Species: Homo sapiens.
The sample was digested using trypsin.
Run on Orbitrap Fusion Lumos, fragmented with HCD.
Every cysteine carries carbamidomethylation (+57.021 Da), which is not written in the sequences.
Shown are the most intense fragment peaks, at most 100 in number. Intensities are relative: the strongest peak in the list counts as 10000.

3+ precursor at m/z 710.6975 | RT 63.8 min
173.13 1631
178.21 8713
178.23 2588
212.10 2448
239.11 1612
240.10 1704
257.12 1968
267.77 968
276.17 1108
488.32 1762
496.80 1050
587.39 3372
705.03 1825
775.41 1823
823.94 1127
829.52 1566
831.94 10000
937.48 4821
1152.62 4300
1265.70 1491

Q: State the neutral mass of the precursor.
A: 2129.071 Da; that is (m/z − 1.00728) times 3.

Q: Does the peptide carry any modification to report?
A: Modified: yes (a diglycine remnant of ubiquitin on K12).

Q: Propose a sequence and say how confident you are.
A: QQPNPGNELCYK[GG]VIVTR (high)

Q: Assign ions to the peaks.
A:
* 276.17 = y_2
* 488.32 = y_4
* 587.39 = y_5
* 829.52 = y_6
* 496.80 = y_7(2+)
* 1152.62 = y_8
* 1265.70 = y_9
* 831.94 = y_13(2+)
* 937.48 = y_15(2+)
* 257.12 = b_2
* 239.11 = b_2-18
* 240.10 = b_2-17
* 212.10 = int PN

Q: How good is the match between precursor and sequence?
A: Theory gives m/z 710.6969; the error is then +0.9 ppm.

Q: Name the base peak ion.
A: The m/z 831.94 peak is y_13(2+), meaning the last 13 residues (PGNELCYKVIVTR), charge 2+.

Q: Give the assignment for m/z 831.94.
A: That peak, m/z 831.94, is y_13(2+): the last 13 residues (PGNELCYKVIVTR), charge 2+.